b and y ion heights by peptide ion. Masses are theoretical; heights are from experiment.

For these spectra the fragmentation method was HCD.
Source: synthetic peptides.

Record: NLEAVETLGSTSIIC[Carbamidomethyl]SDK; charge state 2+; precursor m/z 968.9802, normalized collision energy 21
```
147.113 = 0.02 [y1]
228.134 = 0.19 [b2]
262.140 = 0.04 [y2]
349.172 = 0.14 [y3]
357.177 = 0.18 [b3]
428.214 = 0.29 [b4]
509.202 = 0.32 [y4]
527.282 = 0.28 [b5]
622.286 = 0.22 [y5]
656.325 = 0.18 [b6]
735.371 = 0.07 [y6]
757.373 = 0.14 [b7]
822.403 = 0.15 [y7]
855.417 = 0.05 [y16 2+]
870.457 = 0.18 [b8]
923.450 = 0.15 [y8]
927.478 = 0.15 [b9]
1010.482 = 0.29 [y9]
1014.510 = 0.06 [b10]
1067.504 = 1.00 [y10]
1180.588 = 0.27 [y11]
1281.635 = 0.32 [y12]
1315.674 = 0.02 [b13]
1410.678 = 0.47 [y13]
1428.758 = 0.07 [b14]
1509.746 = 0.16 [y14]
1580.784 = 0.15 [y15]
1709.826 = 0.02 [y16]
```

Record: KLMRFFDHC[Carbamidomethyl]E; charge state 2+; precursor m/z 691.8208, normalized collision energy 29
```
148.060 = 0.05 [y1]
242.186 = 0.04 [b2]
308.091 = 1.00 [y2]
373.227 = 0.01 [b3]
445.150 = 0.58 [y3]
469.749 = 0.07 [b7 2+]
538.279 = 0.75 [b8 2+]
560.177 = 0.12 [y4]
571.231 = 0.06 [y8 2+]
618.294 = 0.77 [b9 2+]
676.396 = 0.05 [b5]
707.245 = 0.05 [y5]
823.465 = 0.13 [b6]
854.314 = 0.04 [y6]
938.492 = 0.85 [b7]
1010.415 = 0.04 [y7]
1075.551 = 0.52 [b8]
1141.455 = 0.14 [y8]
1254.539 = 0.09 [y9]
```

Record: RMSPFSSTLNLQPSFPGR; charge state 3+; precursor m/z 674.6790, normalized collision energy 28
```
175.119 = 0.02 [y1]
329.193 = 0.11 [y3]
330.677 = 0.16 [y6 2+]
353.671 = 0.02 [b6 2+]
375.181 = 0.03 [b3]
447.711 = 0.02 [b8 2+]
476.262 = 0.03 [y4]
504.253 = 0.02 [b9 2+]
561.274 = 0.07 [b10 2+]
563.294 = 0.06 [y5]
617.816 = 0.20 [b11 2+]
619.302 = 0.08 [b5]
660.346 = 1.00 [y6]
681.845 = 0.02 [b12 2+]
706.334 = 0.06 [b6]
788.405 = 0.16 [y7]
793.366 = 0.05 [b7]
894.414 = 0.13 [b8]
901.489 = 0.05 [y8]
1007.498 = 0.09 [b9]
1015.532 = 0.07 [y9]
1121.541 = 0.17 [b10]
1234.625 = 0.05 [b11]
1362.683 = 0.06 [b12]
```

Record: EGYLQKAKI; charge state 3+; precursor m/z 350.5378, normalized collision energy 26
```
132.102 = 0.17 [y1]
187.071 = 0.02 [b2]
230.168 = 0.07 [y4 2+]
260.197 = 0.13 [y2]
294.197 = 0.19 [y5 2+]
331.234 = 0.20 [y3]
350.135 = 0.03 [b3]
350.739 = 1.00 [y6 2+]
432.271 = 0.25 [y7 2+]
459.329 = 0.39 [y4]
459.756 = 0.11 [b8 2+]
460.782 = 0.28 [y8 2+]
587.388 = 0.39 [y5]
700.472 = 0.13 [y6]
```